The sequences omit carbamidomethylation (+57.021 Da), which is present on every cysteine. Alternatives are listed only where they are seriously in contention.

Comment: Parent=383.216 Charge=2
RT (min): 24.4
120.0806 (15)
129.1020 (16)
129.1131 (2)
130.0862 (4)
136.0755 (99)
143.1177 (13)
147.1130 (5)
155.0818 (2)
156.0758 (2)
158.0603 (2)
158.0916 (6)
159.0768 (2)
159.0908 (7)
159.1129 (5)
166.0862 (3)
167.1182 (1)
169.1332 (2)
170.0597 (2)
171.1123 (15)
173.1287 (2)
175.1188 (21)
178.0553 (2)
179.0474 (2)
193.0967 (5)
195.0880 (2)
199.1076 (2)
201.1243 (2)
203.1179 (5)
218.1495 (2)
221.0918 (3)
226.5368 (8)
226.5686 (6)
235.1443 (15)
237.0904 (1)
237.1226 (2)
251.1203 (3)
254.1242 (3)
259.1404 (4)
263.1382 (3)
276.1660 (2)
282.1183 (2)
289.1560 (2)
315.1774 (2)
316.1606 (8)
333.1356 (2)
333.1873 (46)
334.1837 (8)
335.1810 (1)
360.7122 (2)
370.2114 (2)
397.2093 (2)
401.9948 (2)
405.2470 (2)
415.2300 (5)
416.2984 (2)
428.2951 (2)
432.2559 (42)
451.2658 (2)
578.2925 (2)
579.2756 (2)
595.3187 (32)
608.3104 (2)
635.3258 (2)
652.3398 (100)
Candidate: LGYVGTR (prob. 0.99)
PTMs: none; Molecular formula: C34H56N10O10; Calculated monoisotopic mass: 764.4181 Da; Share of listed intensity explained: 74%; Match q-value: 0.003; Organism: Fervidobacterium changbaicum; Residues whose order the peaks leave open: none
Assignments: 175.1188 = y1 | 276.1660 = y2 | 333.1873 = y3 | 432.2559 = y4 | 595.3187 = y5 | 652.3398 = y6 | 171.1123 = b2 | 158.0916 = y1-NH3 | 259.1404 = y2-NH3 | 315.1774 = y3-H2O | 578.2925 = y5-NH3 | 289.1560 = y5-H2O++ | 415.2300 = b4-H2O | 143.1177 = a2 | 159.0768 = internal GT | 193.0967 = internal GY-CO | 221.0918 = internal GY | 235.1443 = internal YV-CO | 263.1382 = internal YV | 129.1131 = imm. R | 136.0755 = imm. Y

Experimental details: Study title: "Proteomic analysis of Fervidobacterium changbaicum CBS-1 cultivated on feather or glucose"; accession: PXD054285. Sample: Fervidobacterium changbaicum. The sample: strain: CBS-1; genome: CP026721. Enzymatic digestion was performed using trypsin. Source instrument: Orbitrap Exploris 480.